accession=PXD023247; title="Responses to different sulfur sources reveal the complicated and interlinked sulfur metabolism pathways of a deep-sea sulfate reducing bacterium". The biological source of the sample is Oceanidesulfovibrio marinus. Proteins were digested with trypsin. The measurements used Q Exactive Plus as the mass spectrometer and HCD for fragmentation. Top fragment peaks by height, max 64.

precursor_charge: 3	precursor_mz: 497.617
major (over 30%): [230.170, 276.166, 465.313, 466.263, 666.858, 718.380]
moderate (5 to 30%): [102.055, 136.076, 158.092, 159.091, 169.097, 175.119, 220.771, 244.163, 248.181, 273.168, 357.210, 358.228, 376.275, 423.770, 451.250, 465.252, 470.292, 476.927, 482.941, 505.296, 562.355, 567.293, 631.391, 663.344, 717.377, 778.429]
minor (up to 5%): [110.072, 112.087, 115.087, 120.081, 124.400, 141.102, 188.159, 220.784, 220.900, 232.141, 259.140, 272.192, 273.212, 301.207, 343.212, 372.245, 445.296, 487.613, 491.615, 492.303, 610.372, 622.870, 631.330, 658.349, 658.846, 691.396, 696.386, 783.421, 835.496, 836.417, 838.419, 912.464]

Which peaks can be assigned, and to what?
102.06 [imm(E)] | 112.09 [imm(R-NH3)] | 159.09 [imm(W)] | 230.17 [tag ion] | 244.16 [b2(2+)] | 273.17 [y2-NH3(2+)] | 357.21 [b4(2+)] | 376.28 [y1] | 465.25 [b6(2+)] | 470.29 [b2-NH3] | 491.62 [prec-H2O(3+)] | 562.36 [y2] | 691.40 [y3] | 696.39 [b4-NH3] | 778.43 [y4] | 783.42 [b5-NH3] | 912.46 [b6-NH3]

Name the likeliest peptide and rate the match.
(tmt)-TRPESEWK(tmt)
Confidence in the match: firm
Alternative assignments: -

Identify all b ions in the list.
b2, b4 and b6.

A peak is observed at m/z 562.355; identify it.
At m/z 562.355 the ion is y2, which denotes the last 2 residues (WK), charge 1+.